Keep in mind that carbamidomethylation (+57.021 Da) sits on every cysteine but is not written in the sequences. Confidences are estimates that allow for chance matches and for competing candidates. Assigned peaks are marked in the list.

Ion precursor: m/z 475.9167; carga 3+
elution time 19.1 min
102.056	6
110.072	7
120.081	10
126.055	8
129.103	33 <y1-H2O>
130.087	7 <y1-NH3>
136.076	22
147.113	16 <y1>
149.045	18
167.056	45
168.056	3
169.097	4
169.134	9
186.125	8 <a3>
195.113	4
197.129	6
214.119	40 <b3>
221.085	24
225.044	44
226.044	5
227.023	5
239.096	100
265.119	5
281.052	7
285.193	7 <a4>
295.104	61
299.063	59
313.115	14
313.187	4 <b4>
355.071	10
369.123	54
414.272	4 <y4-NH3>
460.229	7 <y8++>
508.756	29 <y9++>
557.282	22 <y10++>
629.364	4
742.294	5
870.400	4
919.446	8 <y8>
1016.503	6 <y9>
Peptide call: GGVVPPPCCAGVKK - 90%
Modifications: only the fixed ones
Calculated monoisotopic mass: 1424.7268 Da
Share of listed intensity explained: 26%
Bonds covered: 5 of 13
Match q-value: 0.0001
Order taken from the database: G1-V3, P7-K13

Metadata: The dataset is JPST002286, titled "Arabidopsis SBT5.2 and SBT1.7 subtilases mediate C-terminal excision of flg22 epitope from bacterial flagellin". Apoplastic fluid or o-chlorophenol-extracted culture medium proteins (or gel pieces) reduced with TCEP, alkylated, Lys-C/trypsin digested, C18 desalted; flagellin digests extracted without trypsin. Nano-LC C18, Q Exactive DDA, HCD top10. Experimental condition: organism: Arabidopsis thaliana; strain: Columbia; material: submerged culture medium; genotype: wild type; medium: B5 liquid medium with 1% sucrose; extract: Lys-C/trypsin digest. For digestion, trypsin was used. The spectra come from Q Exactive, and fragmentation was by HCD.